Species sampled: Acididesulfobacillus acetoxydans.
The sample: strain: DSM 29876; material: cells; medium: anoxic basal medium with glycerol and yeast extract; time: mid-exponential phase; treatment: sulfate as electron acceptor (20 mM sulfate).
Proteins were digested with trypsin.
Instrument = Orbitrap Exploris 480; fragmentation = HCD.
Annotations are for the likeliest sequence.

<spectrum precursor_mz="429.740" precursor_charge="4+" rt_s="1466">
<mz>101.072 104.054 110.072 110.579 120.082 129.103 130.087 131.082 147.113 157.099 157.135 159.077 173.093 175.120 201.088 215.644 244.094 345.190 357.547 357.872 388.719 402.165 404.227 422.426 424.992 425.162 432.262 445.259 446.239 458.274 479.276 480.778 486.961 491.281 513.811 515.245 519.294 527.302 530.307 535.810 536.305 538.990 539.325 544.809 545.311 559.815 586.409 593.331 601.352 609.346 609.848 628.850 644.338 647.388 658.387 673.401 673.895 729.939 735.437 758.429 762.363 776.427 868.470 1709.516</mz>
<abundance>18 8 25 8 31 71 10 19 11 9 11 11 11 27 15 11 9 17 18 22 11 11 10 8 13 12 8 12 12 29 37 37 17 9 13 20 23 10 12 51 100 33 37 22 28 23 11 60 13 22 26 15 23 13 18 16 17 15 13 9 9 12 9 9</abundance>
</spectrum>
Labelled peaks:
| m/z | ion |
|---|---|
| 175.120 | y_1 |
| 432.262 | y_3 |
| 519.294 | y_4 |
| 647.388 | y_5 |
| 776.427 | y_6 |
| 388.719 | y_6^2 |
| 445.259 | y_7^2 |
| 480.778 | y_8^2 |
| 544.809 | y_9^2 |
| 601.352 | y_10^2 |
| 159.077 | b_2 |
| 402.165 | b_4 |
| 515.245 | b_5 |
| 535.810 | y_9-H2O^2 |
| 131.082 | a_2 |
| 101.072 | imm(Q) |
| 545.311 | y_9^2+i |
Proposed sequence: SAENLLQAIEKSKER [secure]
Monoisotopic mass: 1714.9214 Da | Explained intensity: 26% | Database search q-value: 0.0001 | Protein match: DNA ligase (ligA, A0A8S0XZ62) | Residues: 522-536 | Stretches of unproven order: S1-A2, E3-N4, K13-E14
Likely interfering peptide: SRTLADLIRFHQTR, 4+, precursor 429.25. Ions: b_3 345.190, y_3 404.227, b_4 458.274, b_6 644.338